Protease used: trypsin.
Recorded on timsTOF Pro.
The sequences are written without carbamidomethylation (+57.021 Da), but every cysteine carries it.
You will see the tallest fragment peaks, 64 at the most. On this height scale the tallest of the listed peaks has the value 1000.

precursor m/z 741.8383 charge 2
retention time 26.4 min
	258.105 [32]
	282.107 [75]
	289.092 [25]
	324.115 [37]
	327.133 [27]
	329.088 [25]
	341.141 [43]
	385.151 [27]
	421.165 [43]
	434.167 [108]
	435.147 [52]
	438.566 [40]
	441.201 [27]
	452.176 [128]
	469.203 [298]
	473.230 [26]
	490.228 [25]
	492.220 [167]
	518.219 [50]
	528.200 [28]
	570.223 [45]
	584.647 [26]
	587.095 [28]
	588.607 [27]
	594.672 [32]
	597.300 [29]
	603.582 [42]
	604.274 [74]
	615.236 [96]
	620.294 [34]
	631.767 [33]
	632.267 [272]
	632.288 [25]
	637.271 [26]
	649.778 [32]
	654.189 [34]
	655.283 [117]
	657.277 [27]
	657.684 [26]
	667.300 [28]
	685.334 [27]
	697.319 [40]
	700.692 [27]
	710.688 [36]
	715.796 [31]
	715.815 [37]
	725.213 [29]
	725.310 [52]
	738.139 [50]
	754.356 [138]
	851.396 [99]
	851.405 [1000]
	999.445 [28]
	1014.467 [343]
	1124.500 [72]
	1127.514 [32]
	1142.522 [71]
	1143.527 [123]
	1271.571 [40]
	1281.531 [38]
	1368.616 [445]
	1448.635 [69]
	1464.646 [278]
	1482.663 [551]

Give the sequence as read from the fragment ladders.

The neutral mass is 1481.662 Da for the 2+ precursor at m/z 741.8383.

y ions read from the C-terminal end; the starting point is water plus a proton (19.018):
y 492.220: +473.202 = a gap, left open
y 655.283: +163.063 = Y
y 754.356: +99.073 = V
y 851.405: +97.049 = P
y 1014.467: +163.062 = Y
y 1142.522: +128.055 = Q
y 1271.571: +129.049 = E
y 1368.616: +97.045 = P
End of the y ladder to MH+: 114.05 = N

b-ion series, N-terminus onward, starting at 1.007 (a proton):
b 341.141: +340.134 = a gap, left open
b 469.203: +128.062 = Q
b 632.267: +163.064 = Y

Result: NPEQYPVY<gap 473.202>, incomplete where a mass is shown.

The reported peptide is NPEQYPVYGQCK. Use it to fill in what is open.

473.202: GQC(cam)K, 473.206 by calculation
Peptide mass: 1481.661 Da (calculated).

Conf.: 0.99
Explained peaks:
851.41  y7
1482.66  prec
1368.62  y11
1014.47  y8
469.20  b4
632.27  b5
492.22  y4
754.36  y6
452.18  b4-NH3
655.28  y5
615.24  b5-NH3
604.27  a5
1142.52  y9
518.22  int(PEQY)
341.14  b3
1271.57  y10
324.12  b3-NH3
258.11  int(EQ)